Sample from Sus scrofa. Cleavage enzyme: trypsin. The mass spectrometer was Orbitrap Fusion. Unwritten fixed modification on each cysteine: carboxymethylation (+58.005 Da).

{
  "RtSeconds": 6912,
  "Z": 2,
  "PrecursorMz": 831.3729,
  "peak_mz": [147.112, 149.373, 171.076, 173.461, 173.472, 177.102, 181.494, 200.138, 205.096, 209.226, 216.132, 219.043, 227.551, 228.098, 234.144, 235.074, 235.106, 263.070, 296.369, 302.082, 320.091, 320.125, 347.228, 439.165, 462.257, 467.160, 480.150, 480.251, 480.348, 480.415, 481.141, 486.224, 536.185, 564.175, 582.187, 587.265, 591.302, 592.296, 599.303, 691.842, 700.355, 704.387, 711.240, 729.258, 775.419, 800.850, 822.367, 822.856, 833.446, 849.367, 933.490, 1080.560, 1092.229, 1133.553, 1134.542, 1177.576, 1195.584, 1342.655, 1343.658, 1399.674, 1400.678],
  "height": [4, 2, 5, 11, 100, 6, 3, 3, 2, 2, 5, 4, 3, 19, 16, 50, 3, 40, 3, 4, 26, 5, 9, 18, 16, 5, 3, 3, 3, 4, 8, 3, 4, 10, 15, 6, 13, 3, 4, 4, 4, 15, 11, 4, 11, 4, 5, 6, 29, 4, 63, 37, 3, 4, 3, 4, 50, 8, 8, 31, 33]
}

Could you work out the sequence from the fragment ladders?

Since the precursor at m/z 831.3729 has charge 2+, its neutral mass is 1660.731 Da.

y ladder (C-terminus first), start = water + proton (19.018):
y1 147.112: +128.094 = K
y2 234.144: +87.032 = S
y3 347.228: +113.084 = L/I
y4 462.257: +115.029 = D
y5 591.302: +129.045 = E
y6 704.387: +113.085 = L/I
y7 775.419: +71.032 = A
y9 933.490: +158.071 = a gap that may be A + S, or G + T (this step gives no order)
y10 1080.560: +147.070 = F
y11 1195.584: +115.024 = D
y12 1342.655: +147.071 = F
y13 1399.674: +57.019 = G
From: last y ion; to: whole peptide (MH+); difference: 262.06 = a gap that may be C(+58.01) + T, or D + M(+15.99), or M + M (this step gives no order)

Beginning at a proton (1.007), read the b ions from the N-terminus:
b2 263.070: +262.063 = a gap that may be C(+58.01) + T, or D + M(+15.99), or M + M (this step gives no order)
b3 320.091: +57.021 = G
b4 467.160: +147.069 = F
b5 582.187: +115.027 = D
b6 729.258: +147.071 = F

Sequence with mass gaps: (262.063 Da)GFDF(158.071 Da)ALEDLSK. Read L as L or I.

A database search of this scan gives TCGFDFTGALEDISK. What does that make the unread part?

TC[Carboxymethyl] accounts for the 262.063 gap (calc. 262.062).
TG accounts for the 158.071 gap (calc. 158.069).
Total: 1660.729 Da calculated, 1660.731 Da from the precursor.

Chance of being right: 99%
Identified fragments:
147.11	y(1)
234.14	y(2)
347.23	y(3)
462.26	y(4)
591.30	y(5)
704.39	y(6)
775.42	y(7)
933.49	y(9)
1080.56	y(10)
1195.58	y(11)
1342.66	y(12)
1399.67	y(13)
263.07	b(2)
320.09	b(3)
467.16	b(4)
582.19	b(5)
729.26	b(6)
216.13	y(2)-18
1177.58	y(11)-18
302.08	b(3)-18
564.18	b(5)-18
711.24	b(6)-18
235.07	a(2)
439.17	a(4)
822.37	prec-18(2+)
822.86	prec-17(2+)
177.10	internal-GF-28
205.10	internal-GF
219.04	internal-CG
320.13	internal-GFD
481.14	internal-CGFD
1343.66	y(12) 13C
1400.68	y(13) 13C